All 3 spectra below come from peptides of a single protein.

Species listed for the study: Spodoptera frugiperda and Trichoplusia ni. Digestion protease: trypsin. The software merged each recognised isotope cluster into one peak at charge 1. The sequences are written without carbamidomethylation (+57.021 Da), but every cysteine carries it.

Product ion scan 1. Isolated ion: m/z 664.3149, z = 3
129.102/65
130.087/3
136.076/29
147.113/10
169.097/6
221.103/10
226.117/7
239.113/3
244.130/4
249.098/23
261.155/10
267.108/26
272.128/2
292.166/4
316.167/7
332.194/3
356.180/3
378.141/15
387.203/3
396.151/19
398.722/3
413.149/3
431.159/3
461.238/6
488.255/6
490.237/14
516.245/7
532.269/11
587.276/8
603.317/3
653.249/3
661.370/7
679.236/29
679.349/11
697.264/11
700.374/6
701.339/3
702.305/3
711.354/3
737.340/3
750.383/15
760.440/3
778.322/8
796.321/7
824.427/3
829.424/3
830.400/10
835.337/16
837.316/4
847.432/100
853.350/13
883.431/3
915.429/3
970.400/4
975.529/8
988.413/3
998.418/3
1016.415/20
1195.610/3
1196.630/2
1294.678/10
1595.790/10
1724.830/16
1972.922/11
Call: EHEWDVGYKPAFAEANK
ID confidence: 0.99
Ions assigned:
m/z 147.113: y1 +K
m/z 261.155: y2 +N
m/z 332.194: y3 +A
m/z 461.238: y4 +E
m/z 532.269: y5 +A
m/z 679.349: y6 +F
m/z 750.383: y7 +A
m/z 847.432: y8 +P
m/z 975.529: y9 +K
m/z 1195.610: y11 +GY
m/z 1294.678: y12 +V
m/z 1595.790: y14 +WD
m/z 1724.830: y15 +E
m/z 267.108: b2 +EH
m/z 396.151: b3 +E
m/z 697.264: b5 +WD
m/z 796.321: b6 +V
m/z 853.350: b7 +G
m/z 1016.415: b8 +Y
m/z 129.102: y1-18
m/z 130.087: y1-17
m/z 244.130: y2-17
m/z 829.424: y8-18
m/z 830.400: y8-17
m/z 249.098: b2-18
m/z 378.141: b3-18
m/z 778.322: b6-18
m/z 835.337: b7-18
m/z 998.418: b8-18
m/z 239.113: a2
m/z 988.413: a8
m/z 169.097: PA internal
m/z 292.166: YK internal
m/z 316.167: PAF internal
m/z 387.203: PAFA internal
m/z 413.149: EWD-18 internal
m/z 431.159: EWD internal
m/z 516.245: PAFAE internal
m/z 136.076: imm Y

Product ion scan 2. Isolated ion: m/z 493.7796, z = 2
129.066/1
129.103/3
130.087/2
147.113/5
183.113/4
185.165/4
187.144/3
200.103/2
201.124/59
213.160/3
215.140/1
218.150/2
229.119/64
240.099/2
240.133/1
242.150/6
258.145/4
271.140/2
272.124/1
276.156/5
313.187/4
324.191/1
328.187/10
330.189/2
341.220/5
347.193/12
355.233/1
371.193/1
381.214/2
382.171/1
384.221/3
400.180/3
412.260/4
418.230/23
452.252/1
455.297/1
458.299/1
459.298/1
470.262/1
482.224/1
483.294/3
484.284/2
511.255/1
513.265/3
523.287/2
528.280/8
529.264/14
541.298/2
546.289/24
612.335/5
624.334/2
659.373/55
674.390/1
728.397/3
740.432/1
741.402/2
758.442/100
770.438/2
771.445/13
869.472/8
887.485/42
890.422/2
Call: VEVLQAAEK
ID confidence: 0.99
Ions assigned:
m/z 147.113: y1 +K
m/z 276.156: y2 +E
m/z 347.193: y3 +A
m/z 418.230: y4 +A
m/z 546.289: y5 +Q
m/z 659.373: y6 +L
m/z 330.189: y6^2
m/z 758.442: y7 +V
m/z 887.485: y8 +E
m/z 229.119: b2 +VE
m/z 328.187: b3 +V
m/z 129.103: y1-18
m/z 130.087: y1-17
m/z 258.145: y2-18
m/z 528.280: y5-18
m/z 529.264: y5-17
m/z 740.432: y7-18
m/z 869.472: y8-18
m/z 201.124: a2
m/z 185.165: VL-28 internal
m/z 200.103: QA internal
m/z 213.160: VL internal
m/z 242.150: LQ internal
m/z 271.140: QAA internal
m/z 272.124: AAE internal
m/z 313.187: LQA internal
m/z 341.220: VLQ internal
m/z 400.180: QAAE internal
m/z 470.262: EVLQ internal

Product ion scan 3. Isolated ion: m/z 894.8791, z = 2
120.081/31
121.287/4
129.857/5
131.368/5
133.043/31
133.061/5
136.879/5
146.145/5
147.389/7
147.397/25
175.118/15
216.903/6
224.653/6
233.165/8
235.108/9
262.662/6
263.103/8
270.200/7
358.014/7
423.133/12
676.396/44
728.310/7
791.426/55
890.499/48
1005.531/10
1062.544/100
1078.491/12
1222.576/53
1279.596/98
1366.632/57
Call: FDCSGCGDVDTSTVIR
ID confidence: 0.99
Ions assigned:
m/z 175.118: y1 +R
m/z 676.396: y6
m/z 791.426: y7 +D
m/z 890.499: y8 +V
m/z 1005.531: y9 +D
m/z 1062.544: y10 +G
m/z 1222.576: y11 +C
m/z 1279.596: y12 +G
m/z 1366.632: y13 +S
m/z 263.103: b2 +FD
m/z 423.133: b3 +C
m/z 235.108: a2
m/z 120.081: imm F
m/z 133.043: imm C(cam)

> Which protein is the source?
Tripeptidyl-peptidase 2 (LOC113501996, A0A7E5WG84, Trichoplusia ni).

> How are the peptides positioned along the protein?
FDCSGCGDVDTSTVIR (135-150), EHEWDVGYKPAFAEANK (203-219), VEVLQAAEK (250-258).

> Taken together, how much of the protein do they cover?
They cover 3% of the protein, 42 of its 1334 residues.